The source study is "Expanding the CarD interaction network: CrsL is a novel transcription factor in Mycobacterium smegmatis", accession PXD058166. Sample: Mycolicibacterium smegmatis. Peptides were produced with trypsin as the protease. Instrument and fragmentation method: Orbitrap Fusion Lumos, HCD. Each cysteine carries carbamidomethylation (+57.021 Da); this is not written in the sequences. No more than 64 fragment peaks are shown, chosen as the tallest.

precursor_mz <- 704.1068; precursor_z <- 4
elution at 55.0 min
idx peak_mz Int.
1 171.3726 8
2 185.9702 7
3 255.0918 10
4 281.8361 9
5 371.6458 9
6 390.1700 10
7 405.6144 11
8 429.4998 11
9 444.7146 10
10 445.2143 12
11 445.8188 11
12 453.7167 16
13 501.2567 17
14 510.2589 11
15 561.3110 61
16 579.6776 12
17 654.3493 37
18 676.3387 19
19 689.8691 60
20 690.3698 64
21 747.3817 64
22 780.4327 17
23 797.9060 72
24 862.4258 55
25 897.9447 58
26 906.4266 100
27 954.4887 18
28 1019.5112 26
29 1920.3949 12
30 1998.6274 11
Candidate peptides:
1. LRDAGYTELAETDAWPAAGRFFTVR [90%]
Chemical formula: C127H189N35O38
Calculated mass: 2812.3933 Da
Precursor error: +1.7 ppm
Intensity explained: 82%
Backbone bonds with an ion: 9 of 24
Precursor neutral mass: 2812.398 Da
Order not fixed by the main ion series: L1-Y6, T7-E8, P16-R25
Assignments: b_8-H2O²⁺ 444.7146; b_8²⁺ 453.7167; b_9-H2O²⁺ 501.2567; b_9²⁺ 510.2589; y_10²⁺ 561.3110; y_11²⁺ 654.3493; b_6 676.3387; y_12²⁺ 689.8691; y_12²⁺ M+1 690.3698; y_13²⁺ 747.3817; y_14²⁺ 797.9060; y_15²⁺ 862.4258; y_16²⁺ 897.9447; b_8 906.4266; y_17²⁺ 954.4887; b_9 1019.5112